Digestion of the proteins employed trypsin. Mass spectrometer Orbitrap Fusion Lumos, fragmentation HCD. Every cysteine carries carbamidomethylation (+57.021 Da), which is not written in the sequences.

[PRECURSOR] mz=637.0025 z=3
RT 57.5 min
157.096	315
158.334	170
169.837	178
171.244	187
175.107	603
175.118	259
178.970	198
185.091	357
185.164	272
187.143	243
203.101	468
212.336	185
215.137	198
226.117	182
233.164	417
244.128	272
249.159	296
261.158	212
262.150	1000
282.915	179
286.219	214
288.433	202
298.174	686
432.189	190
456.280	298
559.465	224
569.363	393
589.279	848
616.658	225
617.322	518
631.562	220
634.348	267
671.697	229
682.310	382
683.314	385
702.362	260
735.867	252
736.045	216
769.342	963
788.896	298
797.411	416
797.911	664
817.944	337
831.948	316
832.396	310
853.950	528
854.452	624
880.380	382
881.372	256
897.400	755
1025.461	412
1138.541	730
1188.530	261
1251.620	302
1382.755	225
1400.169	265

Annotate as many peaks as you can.
175.118 y1 +R | 262.150 y2 +S | 682.310 y6 | 769.342 y7 +S | 897.400 y8 +Q | 1025.461 y9 +Q | 1138.541 y10 +L | 1251.620 y11 +L | 797.411 y14²⁺ +VDK | 853.950 y15²⁺ +L | 203.101 b2 +TT | 880.380 y8-NH3 | 788.896 y14-NH3²⁺ | 185.091 b2-H2O | 298.174 b3-H2O | 634.348 b12-NH3²⁺ | 175.107 a2 | 187.143 int TL-CO | 215.137 int TL | 244.128 int DK | 456.280 int LVDK | 797.911 y14²⁺+i | 854.452 y15²⁺+i

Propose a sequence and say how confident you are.
TTLVDKLLQQSGTFDSR [99%]

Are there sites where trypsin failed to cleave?
Missed sites: 1, after K6.

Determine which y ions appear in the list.
y1, y2, y6, y7, y8, y9, y10, y11, y14 and y15.